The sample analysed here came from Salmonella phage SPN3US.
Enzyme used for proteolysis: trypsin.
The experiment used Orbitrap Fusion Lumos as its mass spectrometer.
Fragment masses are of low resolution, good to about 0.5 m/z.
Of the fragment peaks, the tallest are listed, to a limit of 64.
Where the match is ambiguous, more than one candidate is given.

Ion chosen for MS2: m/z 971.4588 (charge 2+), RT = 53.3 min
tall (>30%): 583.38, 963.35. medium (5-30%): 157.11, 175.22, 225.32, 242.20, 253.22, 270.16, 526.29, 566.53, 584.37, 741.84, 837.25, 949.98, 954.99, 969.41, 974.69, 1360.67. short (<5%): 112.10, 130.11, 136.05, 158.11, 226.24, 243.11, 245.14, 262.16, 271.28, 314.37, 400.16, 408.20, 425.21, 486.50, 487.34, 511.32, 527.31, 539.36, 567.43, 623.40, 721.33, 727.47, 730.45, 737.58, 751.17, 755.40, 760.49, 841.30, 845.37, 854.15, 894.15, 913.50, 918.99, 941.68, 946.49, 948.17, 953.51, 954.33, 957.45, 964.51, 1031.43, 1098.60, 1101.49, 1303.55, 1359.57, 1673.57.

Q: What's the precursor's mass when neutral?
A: 1940.903 Da. Working: subtract the proton mass 1.00728 from the m/z, then multiply by 2.

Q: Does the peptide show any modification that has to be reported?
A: Modifications to report: none.

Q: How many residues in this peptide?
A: 17 residues in total.

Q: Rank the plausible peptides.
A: RLPTDFNEGASNNTYSR (99%)

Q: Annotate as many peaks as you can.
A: 136.05: imm Y; 157.11: y1-H2O; 175.22: y1; 242.20: a2; 245.14: y2-NH3; 253.22: b2-NH3; 262.16: y2; 270.16: b2; 408.20: y3-NH3; 425.21: y3; 526.29: y4; 527.31: y4 isotope; 583.38: b5; 584.37: b5 isotope; 730.45: b6; 841.30: y7; 963.35: precursor-NH3 2+; 969.41: y9; 1098.60: y10; 1101.49: b10; 1359.57: y12

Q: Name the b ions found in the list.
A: b2, b5, b6 and b10.

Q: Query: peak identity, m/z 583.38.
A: mz=583.38; ion=b5; description=the first 5 residues (RLPTD), charge 1+

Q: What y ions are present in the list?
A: y1, y2, y3, y4, y7, y9, y10 and y12.